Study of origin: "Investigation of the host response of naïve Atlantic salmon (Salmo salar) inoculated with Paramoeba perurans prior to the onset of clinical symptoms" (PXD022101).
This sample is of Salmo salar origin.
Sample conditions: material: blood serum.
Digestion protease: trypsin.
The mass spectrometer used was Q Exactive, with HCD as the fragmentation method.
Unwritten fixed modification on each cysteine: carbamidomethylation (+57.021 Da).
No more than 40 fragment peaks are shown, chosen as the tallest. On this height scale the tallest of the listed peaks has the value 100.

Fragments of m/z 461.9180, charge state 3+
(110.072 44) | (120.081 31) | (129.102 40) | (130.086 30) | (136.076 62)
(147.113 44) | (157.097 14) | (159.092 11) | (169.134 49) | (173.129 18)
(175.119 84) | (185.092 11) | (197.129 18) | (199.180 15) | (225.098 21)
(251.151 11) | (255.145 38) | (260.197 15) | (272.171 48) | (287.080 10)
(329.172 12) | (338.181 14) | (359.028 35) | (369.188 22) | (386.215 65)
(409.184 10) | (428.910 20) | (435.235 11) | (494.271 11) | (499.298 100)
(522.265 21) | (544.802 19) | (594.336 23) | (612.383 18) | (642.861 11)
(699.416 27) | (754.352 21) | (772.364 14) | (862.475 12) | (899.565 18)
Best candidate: SPSHLYSIINPR
Conf.: 99%
Mods: none
Elemental formula: C62H98N18O18
Calculated mass: 1382.7306 Da
Precursor error: +1.1 ppm
Share of listed intensity explained: 62%
Bond coverage: 9 of 11
Protein: Thrombospondin-4a (thbs4a, A0A1S3PF42)
Position in protein: 65-76
Protein's organism: Salmo salar
Stretches of unproven order: S1-P2, S3-H4
Fragment matches: {"110.072": "H immonium", "136.076": "Y immonium", "157.097": "a2", "175.119": "y1", "185.092": "b2", "225.098": "SH internal", "251.151": "HL internal", "255.145": "y2-NH3", "272.171": "y2", "338.181": "SHL internal", "369.188": "y3-NH3", "386.215": "y3", "409.184": "b4", "435.235": "PSHL internal", "494.271": "a5", "499.298": "y4", "522.265": "b5", "612.383": "y5", "699.416": "y6", "754.352": "b7-H2O", "772.364": "b7", "862.475": "y7"}